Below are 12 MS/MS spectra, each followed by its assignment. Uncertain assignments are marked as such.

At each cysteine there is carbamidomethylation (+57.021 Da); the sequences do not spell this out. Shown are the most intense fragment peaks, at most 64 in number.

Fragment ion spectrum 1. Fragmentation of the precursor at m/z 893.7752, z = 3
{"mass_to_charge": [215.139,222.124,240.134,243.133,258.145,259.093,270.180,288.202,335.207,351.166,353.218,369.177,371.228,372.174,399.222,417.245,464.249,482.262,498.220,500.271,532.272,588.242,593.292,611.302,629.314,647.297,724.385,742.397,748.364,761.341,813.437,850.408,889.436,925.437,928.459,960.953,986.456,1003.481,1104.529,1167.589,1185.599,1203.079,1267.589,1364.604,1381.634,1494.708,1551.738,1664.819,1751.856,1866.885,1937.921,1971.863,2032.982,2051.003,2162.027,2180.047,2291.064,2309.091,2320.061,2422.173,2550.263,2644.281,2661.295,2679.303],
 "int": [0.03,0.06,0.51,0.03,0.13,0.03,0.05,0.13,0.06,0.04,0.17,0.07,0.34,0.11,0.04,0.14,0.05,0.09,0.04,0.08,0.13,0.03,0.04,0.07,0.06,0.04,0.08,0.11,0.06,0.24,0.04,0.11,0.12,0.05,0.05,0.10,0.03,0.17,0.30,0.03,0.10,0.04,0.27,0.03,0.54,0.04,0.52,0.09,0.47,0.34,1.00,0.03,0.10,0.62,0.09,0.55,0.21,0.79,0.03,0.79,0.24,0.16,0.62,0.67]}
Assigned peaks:
215.14: internal LE-CO
240.13: b2-H2O+
243.13: internal LE
258.15: b2+
259.09: internal EE
288.20: y2+
353.22: b3-H2O+
371.23: b3+
372.17: internal LEE
417.25: y3+
482.26: b4-H2O+
500.27: b4+
532.27: y4+
611.30: b5-H2O+
629.31: b5+
647.30: y5+
724.39: b6-H2O+
742.40: b6+
761.34: y6+
813.44: b7+
889.44: y7+
925.44: y16-NH3++
928.46: b8+
960.95: y17-NH3++
986.46: y8-NH3+
1003.48: y8+
1104.53: y9+
1167.59: b11-H2O+
1185.60: b11+
1203.08: y21-NH3++
1267.59: y10+
1364.60: y11-NH3+
1381.63: y11+
1494.71: y12+
1551.74: y13+
1664.82: y14+
1751.86: y15+
1866.89: y16+
1937.92: y17+
2051.00: y18+
2162.03: y19-H2O+
2180.05: y19+
2291.06: y20-H2O+
2309.09: y20+
2422.17: y21+
2550.26: y22+
2679.30: parent+
Rank 1: EKLEEIADSLGINYTNKNDDELR [0.99]
Modifications: none | Measured neutral mass: 2678.304 Da

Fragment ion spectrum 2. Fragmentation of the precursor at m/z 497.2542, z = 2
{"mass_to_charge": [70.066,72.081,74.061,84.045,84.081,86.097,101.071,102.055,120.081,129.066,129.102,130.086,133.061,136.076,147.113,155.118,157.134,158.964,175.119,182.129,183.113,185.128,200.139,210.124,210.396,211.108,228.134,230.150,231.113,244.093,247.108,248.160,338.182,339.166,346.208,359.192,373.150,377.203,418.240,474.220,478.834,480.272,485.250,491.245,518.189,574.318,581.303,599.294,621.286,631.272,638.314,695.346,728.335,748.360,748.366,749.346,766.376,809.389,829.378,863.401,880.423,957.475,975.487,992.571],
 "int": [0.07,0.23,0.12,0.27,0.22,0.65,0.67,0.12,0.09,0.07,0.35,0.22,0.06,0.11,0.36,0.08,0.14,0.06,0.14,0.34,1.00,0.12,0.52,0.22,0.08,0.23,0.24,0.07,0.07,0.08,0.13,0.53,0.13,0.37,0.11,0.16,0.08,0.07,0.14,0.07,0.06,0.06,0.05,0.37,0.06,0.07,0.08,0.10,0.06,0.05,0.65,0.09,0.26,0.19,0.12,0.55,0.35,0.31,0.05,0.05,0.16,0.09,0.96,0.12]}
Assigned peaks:
72.08: V immonium
74.06: T immonium
84.05: E-H2O immonium
84.08: K-NH3 immonium
101.07: a1+
102.06: E immonium
120.08: F immonium
129.10: y1-H2O+
130.09: y1-NH3+
147.11: y1+
200.14: a2+
210.12: b2-H2O+
211.11: b2-NH3+
228.13: b2+
230.15: y2-H2O+
244.09: internal NE
248.16: y2+
338.18: b3-H2O+
339.17: b3-NH3+
359.19: y3-H2O+
377.20: y3+
474.22: y4-NH3+
485.25: b4-H2O+
491.25: y4+
599.29: b5-H2O+
621.29: y5-NH3+
638.31: y5+
728.34: b6-H2O+
748.36: y6-H2O+
749.35: y6-NH3+
766.38: y6+
829.38: b7-H2O+
Rank 1: QVQFNETK [0.99]
Modifications: none | Measured neutral mass: 992.494 Da

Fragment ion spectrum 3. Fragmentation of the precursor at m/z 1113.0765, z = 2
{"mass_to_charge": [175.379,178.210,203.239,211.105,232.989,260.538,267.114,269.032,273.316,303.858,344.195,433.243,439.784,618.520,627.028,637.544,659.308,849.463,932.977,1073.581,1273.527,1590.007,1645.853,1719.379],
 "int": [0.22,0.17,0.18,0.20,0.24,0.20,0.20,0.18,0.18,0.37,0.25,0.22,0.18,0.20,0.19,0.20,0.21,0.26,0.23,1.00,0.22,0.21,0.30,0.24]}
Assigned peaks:
344.20: b3-H2O+
433.24: b4+
1073.58: y11+
1645.85: y17+
Rank 1: FTLAFAGSDNKPATDVSAATIK [0.60]
Measured neutral mass: 2224.138 Da

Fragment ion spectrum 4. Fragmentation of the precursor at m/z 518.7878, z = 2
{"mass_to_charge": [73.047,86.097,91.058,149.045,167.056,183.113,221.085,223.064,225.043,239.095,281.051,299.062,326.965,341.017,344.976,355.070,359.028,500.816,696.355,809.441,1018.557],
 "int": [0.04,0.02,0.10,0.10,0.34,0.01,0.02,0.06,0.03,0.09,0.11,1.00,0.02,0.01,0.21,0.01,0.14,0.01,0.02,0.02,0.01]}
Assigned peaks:
86.10: L/I immonium
696.36: y6+
809.44: y7+
Rank 1: QVLTEYGVK [0.90]
Modifications: none | Measured neutral mass: 1035.561 Da

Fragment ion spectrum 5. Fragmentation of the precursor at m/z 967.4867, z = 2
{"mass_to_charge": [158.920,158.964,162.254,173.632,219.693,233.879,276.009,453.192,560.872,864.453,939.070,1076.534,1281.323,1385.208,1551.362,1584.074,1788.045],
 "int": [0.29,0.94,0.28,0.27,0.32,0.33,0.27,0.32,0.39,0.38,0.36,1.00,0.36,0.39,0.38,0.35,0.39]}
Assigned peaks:
864.45: y8+
1076.53: y10+
Rank 1: VDVGLSWTPDAPGTYTVR [0.60]
Measured neutral mass: 1932.959 Da

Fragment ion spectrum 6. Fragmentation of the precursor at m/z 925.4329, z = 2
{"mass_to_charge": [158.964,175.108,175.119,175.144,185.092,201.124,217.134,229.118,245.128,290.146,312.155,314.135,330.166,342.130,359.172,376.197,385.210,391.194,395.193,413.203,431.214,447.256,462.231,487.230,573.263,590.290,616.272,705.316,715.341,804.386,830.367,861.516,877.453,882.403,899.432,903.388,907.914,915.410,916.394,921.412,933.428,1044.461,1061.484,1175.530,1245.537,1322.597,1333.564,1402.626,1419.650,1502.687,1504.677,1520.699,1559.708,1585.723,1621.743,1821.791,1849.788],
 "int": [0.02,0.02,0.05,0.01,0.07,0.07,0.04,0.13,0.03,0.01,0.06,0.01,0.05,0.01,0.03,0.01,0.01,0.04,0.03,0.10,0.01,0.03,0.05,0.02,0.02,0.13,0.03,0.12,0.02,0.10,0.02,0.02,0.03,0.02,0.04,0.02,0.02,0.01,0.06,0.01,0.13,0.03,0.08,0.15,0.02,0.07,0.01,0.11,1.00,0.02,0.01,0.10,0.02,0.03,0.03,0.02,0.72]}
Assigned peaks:
175.12: y1+
201.12: a2+
217.13: internal PF-CO
229.12: b2+
245.13: internal PF
290.15: y2+
312.16: b3-H2O+
330.17: b3+
359.17: internal PFN
391.19: y3+
413.20: b4-H2O+
431.21: b4+
462.23: y4+
487.23: internal PFNQ
573.26: y5-NH3+
590.29: y5+
616.27: internal PFNQE
705.32: y6+
715.34: internal PFNQEV
804.39: y7+
899.43: b8-H2O+
915.41: y8-H2O+
916.39: y8-NH3+
933.43: y8+
1044.46: y9-NH3+
1061.48: y9+
1175.53: y10+
1322.60: y11+
1402.63: y12-NH3+
1419.65: y12+
1502.69: y13-H2O+
1520.70: y13+
1621.74: y14+
Rank 1: VETTPFNQEVDQATDR [0.99]
Modifications: none | Measured neutral mass: 1848.851 Da

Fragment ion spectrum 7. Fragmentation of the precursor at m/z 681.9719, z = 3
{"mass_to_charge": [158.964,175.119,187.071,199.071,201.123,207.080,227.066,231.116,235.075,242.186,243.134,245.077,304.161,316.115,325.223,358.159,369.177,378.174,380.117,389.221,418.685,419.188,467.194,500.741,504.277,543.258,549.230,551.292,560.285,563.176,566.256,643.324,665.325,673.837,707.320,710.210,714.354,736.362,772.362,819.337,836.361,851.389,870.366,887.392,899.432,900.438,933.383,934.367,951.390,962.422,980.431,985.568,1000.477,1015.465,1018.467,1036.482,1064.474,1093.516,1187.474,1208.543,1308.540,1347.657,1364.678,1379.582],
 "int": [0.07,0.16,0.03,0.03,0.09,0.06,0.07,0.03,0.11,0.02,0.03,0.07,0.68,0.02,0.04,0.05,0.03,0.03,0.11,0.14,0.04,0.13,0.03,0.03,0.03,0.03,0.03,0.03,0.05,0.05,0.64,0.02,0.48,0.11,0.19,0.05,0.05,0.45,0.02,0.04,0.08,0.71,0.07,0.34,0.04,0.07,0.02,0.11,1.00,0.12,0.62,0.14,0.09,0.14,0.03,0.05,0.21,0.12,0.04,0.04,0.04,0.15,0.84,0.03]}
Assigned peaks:
175.12: y1+
187.07: internal DA
227.07: internal ED-H2O
242.19: b2+
243.13: internal IE
245.08: internal ED
304.16: y2+
316.12: internal EDA
325.22: b3-CH4SO+
358.16: internal EDI
389.22: b3+
418.69: b7++
419.19: y3+
467.19: b8-H2O++
543.26: b5-NH3+
549.23: y4-NH3+
560.29: b5+
566.26: y4+
643.32: b6-CH4SO+
665.33: y5+
707.32: b6+
736.36: y6+
772.36: b7-CH4SO+
819.34: b7-NH3+
836.36: b7+
851.39: y7+
887.39: b8-CH4SO+
933.38: b8-H2O+
934.37: b8-NH3+
951.39: b8+
962.42: y8-H2O+
980.43: y8+
1000.48: b9-CH4SO+
1036.48: a9+
1064.47: b9+
1093.52: y9+
1208.54: y10+
1308.54: b11+
1379.58: b12+
Rank 1: KIM[+15.9949]GNM[+15.9949]EDIEDAVFDER [0.99]
Modifications: oxidation on M3 and oxidation on M6 | Measured neutral mass: 2042.894 Da

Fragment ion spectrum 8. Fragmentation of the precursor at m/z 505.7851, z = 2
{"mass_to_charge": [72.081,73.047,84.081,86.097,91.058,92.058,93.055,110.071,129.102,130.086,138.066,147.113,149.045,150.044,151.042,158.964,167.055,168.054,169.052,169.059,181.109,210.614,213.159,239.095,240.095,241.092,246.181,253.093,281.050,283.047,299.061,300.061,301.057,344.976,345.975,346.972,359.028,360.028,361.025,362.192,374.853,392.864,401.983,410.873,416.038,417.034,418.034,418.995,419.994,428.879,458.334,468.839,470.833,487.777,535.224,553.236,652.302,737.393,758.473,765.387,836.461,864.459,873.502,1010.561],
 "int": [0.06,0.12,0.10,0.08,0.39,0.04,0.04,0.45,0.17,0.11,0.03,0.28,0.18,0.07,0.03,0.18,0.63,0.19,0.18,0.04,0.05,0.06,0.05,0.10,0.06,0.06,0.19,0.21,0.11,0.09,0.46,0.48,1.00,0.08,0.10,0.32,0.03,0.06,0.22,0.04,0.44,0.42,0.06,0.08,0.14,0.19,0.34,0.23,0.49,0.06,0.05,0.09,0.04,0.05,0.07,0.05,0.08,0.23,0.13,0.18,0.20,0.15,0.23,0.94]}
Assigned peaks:
72.08: V immonium
84.08: K-NH3 immonium
86.10: L/I immonium
110.07: H immonium
129.10: y1-H2O+
130.09: y1-NH3+
147.11: y1+
246.18: y2+
253.09: b2+
458.33: y4+
535.22: b5-H2O+
553.24: b5+
652.30: b6+
737.39: a7+
758.47: y7+
765.39: b7+
836.46: a8+
864.46: b8+
873.50: y8+
1010.56: parent+
Rank 1: HDGKDVIVK [0.99]
Modifications: none | Measured neutral mass: 1009.556 Da

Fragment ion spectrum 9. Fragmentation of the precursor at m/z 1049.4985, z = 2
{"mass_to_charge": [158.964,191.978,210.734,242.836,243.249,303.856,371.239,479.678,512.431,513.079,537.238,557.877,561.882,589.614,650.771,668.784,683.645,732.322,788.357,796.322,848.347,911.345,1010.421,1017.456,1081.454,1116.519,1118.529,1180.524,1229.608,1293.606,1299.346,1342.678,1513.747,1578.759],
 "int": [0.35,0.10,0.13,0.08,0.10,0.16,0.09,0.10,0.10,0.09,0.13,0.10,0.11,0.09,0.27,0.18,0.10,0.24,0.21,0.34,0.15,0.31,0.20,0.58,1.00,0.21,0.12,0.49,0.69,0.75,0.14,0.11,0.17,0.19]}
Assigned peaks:
537.24: y4+
732.32: y7-CH4SO+
788.36: b8-NH3+
796.32: y7+
911.35: y8+
1010.42: y9+
1017.46: y10-CH4SO+
1081.45: y10+
1116.52: y11-CH4SO+
1180.52: y11+
1229.61: y12-CH4SO+
1293.61: y12+
1513.75: y15-CH4SO+
Rank 1: GTTNFGNILVAVDGSDQSM[+15.9949]R [0.90]
Modifications: oxidation on M19 | Measured neutral mass: 2096.982 Da

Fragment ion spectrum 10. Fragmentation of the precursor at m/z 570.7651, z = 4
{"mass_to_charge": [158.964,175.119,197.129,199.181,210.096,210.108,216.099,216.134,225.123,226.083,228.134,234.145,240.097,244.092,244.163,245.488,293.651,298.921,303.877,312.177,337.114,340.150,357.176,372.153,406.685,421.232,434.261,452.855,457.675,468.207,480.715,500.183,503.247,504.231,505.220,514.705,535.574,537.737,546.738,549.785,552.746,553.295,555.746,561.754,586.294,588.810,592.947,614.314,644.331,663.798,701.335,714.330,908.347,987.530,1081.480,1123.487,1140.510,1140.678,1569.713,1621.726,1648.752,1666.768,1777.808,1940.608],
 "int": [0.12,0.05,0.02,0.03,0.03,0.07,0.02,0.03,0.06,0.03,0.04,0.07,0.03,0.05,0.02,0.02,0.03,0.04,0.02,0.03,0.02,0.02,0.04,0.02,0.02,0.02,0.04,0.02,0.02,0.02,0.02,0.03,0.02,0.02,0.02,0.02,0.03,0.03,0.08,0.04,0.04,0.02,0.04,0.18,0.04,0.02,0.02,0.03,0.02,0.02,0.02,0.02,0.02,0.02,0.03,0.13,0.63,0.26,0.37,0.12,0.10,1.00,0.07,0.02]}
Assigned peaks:
175.12: y1+
216.10: internal NE-CO
225.12: y3++
226.08: internal NE-H2O
228.13: internal LN
244.09: internal NE
293.65: y4++
312.18: y2+
340.15: b3-NH3+
357.18: b3+
372.15: internal NEQ
406.69: y6-H2O++
468.21: b4-H2O+
586.29: y4+
663.80: y10-H2O++
1569.71: y12+
1648.75: y13-H2O+
1666.77: y13+
1777.81: y14-NH3+
Rank 1: [+42.0106]-SLNEQPPQEQKEEDHHHR [0.90]
Modifications: acetylation on the N-terminus | Measured neutral mass: 2279.031 Da

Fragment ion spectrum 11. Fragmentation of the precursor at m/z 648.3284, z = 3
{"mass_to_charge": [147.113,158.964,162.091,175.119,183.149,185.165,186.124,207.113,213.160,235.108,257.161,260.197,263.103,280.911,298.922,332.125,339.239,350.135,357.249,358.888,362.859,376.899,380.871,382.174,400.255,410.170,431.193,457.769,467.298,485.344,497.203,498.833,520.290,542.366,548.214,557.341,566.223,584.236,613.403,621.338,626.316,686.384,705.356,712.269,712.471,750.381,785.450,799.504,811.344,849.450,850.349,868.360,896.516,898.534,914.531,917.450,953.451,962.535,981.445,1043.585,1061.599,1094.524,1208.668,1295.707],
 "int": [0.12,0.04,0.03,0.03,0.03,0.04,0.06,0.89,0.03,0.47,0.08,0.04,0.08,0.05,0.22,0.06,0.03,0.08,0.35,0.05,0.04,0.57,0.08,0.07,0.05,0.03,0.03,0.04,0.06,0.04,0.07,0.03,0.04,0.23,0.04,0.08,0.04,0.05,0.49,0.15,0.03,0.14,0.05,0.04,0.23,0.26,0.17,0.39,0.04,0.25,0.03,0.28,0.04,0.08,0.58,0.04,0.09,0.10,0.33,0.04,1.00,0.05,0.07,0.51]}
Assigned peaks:
175.12: y1+
257.16: y2-NH3+
520.29: y4+
557.34: y5-CH4SO+
621.34: y5+
686.38: y6-CH4SO+
712.27: b7+
750.38: y6+
785.45: y7-CH4SO+
811.34: b8+
849.45: y7+
850.35: b9-H2O+
868.36: b9+
898.53: y8-CH4SO+
917.45: b10-CH4SO+
953.45: a10+
962.54: y8+
981.45: b10+
1094.52: b11+
Rank 1: ESPHGGM[+15.9949]VGIIVETVM[+15.9949]VR [0.99]
Modifications: oxidation on M7 and oxidation on M16 | Measured neutral mass: 1941.963 Da

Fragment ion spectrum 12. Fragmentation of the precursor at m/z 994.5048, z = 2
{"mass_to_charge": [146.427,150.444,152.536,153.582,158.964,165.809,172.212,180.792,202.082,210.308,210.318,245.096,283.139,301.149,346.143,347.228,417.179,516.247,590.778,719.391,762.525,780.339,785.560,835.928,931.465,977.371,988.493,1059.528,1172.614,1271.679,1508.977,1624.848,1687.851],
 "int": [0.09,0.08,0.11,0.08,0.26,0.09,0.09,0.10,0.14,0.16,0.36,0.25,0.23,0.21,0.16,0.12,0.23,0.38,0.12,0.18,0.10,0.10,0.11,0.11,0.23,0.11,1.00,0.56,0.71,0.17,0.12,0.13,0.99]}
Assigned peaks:
202.08: b2+
245.10: internal PM[+15.9949]
283.14: b3-H2O+
301.15: b3+
346.14: internal PM[+15.9949]T
347.23: y3+
417.18: internal PM[+15.9949]TA
516.25: internal PM[+15.9949]TAV
719.39: y7+
931.47: y9+
988.49: y10+
1059.53: y11+
1172.61: y12+
1271.68: y13+
1687.85: y17+
Rank 1: NSVPM[+15.9949]TAVLAGPDGSEVLSK [0.90]
Modifications: oxidation on M5 | Measured neutral mass: 1986.995 Da

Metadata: The sample under study is from Nitrososphaera viennensis EN76. Proteins were digested with trypsin. Mass spectrometer: Q Exactive HF. These are deconvoluted peaks, so an ion of higher charge, the precursor included, can appear at its 1+ m/z.